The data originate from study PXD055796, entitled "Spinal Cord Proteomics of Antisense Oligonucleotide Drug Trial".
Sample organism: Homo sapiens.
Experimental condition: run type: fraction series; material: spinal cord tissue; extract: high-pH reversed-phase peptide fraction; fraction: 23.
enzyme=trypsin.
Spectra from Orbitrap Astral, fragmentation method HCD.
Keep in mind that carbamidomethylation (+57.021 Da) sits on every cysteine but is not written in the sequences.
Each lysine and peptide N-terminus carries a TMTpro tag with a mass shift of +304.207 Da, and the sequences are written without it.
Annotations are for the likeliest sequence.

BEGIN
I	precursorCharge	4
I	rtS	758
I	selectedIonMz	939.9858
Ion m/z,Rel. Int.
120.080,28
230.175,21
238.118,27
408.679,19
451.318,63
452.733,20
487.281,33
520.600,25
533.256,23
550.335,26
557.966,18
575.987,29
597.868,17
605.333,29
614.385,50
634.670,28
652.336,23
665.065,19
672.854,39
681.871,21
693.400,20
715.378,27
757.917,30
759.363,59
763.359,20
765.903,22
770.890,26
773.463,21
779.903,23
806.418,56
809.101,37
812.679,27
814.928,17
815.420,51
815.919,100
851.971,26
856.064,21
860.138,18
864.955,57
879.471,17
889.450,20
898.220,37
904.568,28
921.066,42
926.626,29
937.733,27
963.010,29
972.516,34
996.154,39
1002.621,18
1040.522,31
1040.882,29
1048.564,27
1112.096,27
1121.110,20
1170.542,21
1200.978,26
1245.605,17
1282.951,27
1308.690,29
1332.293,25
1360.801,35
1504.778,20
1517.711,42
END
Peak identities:
  120.080 Imm-F
  451.318 y(1)
  614.385 y(2)
  759.363 y(11)++
  770.890 b(11)-H2O++
  779.903 b(11)++
  806.418 b(12)-H2O++
  815.420 b(12)++
  864.955 b(13)++
  963.010 b(15)-H2O++
  1112.096 b(18)-NH3++
  1517.711 y(11)
ID: RPEFFTFGGNTAVLTPLSPSASENCSAYK
Chance of being right: 60%
Alternatives: none found
Measured neutral mass: 3755.914 Da